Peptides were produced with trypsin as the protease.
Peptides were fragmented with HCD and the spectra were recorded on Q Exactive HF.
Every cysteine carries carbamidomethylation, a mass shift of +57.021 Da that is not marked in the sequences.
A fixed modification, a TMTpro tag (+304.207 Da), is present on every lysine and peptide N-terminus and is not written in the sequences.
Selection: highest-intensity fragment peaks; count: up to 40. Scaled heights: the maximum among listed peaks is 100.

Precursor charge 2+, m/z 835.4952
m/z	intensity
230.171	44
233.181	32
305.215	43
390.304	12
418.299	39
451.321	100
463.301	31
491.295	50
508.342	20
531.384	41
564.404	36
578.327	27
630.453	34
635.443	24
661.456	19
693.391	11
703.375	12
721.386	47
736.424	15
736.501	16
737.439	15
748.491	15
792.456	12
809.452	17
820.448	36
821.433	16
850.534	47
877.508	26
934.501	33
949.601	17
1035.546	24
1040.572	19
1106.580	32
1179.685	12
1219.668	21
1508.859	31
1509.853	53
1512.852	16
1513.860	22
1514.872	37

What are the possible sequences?
WSE[Methyl]VNTAIK
Probability: 90%
Could also be: none found

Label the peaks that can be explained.
305.22 -> whole tag, 451.32 -> y1, 463.30 -> a1, 491.30 -> b1, 564.40 -> y2, 578.33 -> b2, 635.44 -> y3, 693.39 -> a3, 703.38 -> b3-H2O, 721.39 -> b3, 792.46 -> a4, 820.45 -> b4, 850.53 -> y5, 934.50 -> b5, 949.60 -> y6, 1035.55 -> b6, 1106.58 -> b7, 1179.69 -> y8, 1219.67 -> b8